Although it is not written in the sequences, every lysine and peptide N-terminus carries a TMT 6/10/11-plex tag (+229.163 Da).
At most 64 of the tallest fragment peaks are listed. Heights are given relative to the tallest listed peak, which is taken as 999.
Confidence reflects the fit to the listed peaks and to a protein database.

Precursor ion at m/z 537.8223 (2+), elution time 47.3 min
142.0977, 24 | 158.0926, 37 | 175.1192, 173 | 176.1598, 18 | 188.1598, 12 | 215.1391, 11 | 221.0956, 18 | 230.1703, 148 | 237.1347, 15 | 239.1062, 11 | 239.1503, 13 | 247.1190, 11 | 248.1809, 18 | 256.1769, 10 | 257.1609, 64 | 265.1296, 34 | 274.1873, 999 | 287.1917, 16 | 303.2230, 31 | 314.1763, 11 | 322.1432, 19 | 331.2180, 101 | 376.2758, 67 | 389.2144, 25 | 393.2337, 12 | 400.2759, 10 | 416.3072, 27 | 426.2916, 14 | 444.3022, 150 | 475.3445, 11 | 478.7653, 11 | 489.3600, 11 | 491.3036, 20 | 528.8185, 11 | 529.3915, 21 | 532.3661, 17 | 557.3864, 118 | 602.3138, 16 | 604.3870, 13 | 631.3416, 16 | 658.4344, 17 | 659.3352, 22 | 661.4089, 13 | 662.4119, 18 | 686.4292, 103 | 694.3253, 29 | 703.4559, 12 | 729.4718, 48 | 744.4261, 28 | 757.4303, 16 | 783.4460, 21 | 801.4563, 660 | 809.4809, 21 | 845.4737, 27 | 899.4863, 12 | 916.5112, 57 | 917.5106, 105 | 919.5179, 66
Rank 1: TLIEDVR (confidence 0.99)
PTMs: only the fixed ones | Chemical formula: C44[13C]4H84N11[15N]O15 | Theoretical neutral mass: 1073.6284 Da | Backbone bonds with an ion: 6 of 6 | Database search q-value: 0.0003 | Precursor neutral mass: 1073.630 Da | Order not shown by the fragments: none
Matched peaks: y1-17 = 158.0926 | y1 = 175.1192 | cleaved tag = 230.1703 | y2-18 = 256.1769 | y2-17 = 257.1609 | y2 = 274.1873 | a1 = 303.2230 | b1 = 331.2180 | y3 = 389.2144 | a2 = 416.3072 | b2-18 = 426.2916 | b2 = 444.3022 | prec-18^2 = 528.8185 | a3 = 529.3915 | b3 = 557.3864 | y5 = 631.3416 | a4 = 658.4344 | b4 = 686.4292 | y6 = 744.4261 | b5-18 = 783.4460 | b5 = 801.4563

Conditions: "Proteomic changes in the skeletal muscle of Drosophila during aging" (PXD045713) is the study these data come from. Species of origin: Drosophila melanogaster. Peptides were produced with trypsin as the protease. Fragmentation: HCD; instrument: Orbitrap Fusion.